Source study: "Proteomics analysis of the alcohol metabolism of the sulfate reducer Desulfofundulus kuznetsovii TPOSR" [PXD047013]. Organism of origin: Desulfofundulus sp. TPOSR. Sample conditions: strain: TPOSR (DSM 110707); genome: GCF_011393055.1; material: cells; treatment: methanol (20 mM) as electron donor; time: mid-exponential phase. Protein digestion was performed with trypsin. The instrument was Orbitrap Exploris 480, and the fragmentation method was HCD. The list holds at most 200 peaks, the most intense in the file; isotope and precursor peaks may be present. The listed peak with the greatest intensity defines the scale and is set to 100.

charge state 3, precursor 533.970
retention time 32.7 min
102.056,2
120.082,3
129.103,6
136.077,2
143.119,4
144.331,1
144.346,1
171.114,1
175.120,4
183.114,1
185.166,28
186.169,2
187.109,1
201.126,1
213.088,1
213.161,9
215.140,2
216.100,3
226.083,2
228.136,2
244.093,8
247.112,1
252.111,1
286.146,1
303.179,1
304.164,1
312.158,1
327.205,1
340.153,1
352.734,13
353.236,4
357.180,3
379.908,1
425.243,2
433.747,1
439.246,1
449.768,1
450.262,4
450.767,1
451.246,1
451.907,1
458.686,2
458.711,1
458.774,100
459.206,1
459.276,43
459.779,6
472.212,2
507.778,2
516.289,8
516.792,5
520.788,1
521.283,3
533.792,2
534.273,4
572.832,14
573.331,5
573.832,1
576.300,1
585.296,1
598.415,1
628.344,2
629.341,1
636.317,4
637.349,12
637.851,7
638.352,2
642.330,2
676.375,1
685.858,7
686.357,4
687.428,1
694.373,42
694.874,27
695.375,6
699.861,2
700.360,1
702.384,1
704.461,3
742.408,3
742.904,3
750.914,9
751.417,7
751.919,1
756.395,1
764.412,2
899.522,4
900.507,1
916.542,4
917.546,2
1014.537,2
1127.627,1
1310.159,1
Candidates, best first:
* VLNEIDPDFIRLR | very high
Modifications: none; Share of listed intensity explained: 86%; Backbone bonds with an ion: 8 of 12; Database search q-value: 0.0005; Protein: Radical SAM superfamily protein (SAMN02745219_00382, A0A1M6BBW2); Residues: 257-269; Observed mass: 1598.888 Da; Order not fixed by the main ion series: P7-D8, F9-L12
Peak assignments: y7++ = 458.774, y7++ M+1 = 459.276, y11++ = 694.373, a2 = 185.166, y11++ M+1 = 694.874, y9++ = 572.832, y5++ = 352.734, y10++ = 637.349, y12++ = 750.914, b2 = 213.161, y8++ = 516.289, internal NE = 244.093, y12++ M+1 = 751.417, y10++ M+1 = 637.851, y11-NH3++ = 685.858, y7++ M+2 = 459.779, y11++ M+2 = 695.375, y9++ M+1 = 573.331, y8++ M+1 = 516.792, y1 = 175.120, y7 = 916.542, y7-NH3 = 899.522, y11-NH3++ M+1 = 686.357, y5++ M+1 = 353.236, y7-NH3++ = 450.262, internal NE-CO = 216.100, internal LNE = 357.180, y5 = 704.461, y12-NH3++ M+1 = 742.904, immonium F = 120.082, y12-NH3++ = 742.408, immonium E = 102.056, internal LN = 228.136, y10-H2O++ = 628.344, y7 M+1 = 917.546, a2 M+1 = 186.169, internal NE-H2O = 226.083, y8-NH3 = 1014.537, y10++ M+2 = 638.352, y8-NH3++ = 507.778, b3 = 327.205, internal DP = 213.088, y7-H2O++ = 449.768, y5-NH3 = 687.428, y12++ M+2 = 751.919, internal PDFIR = 629.341, y9-NH3 = 1127.627, y9++ M+2 = 573.832, y7-NH3++ M+1 = 450.767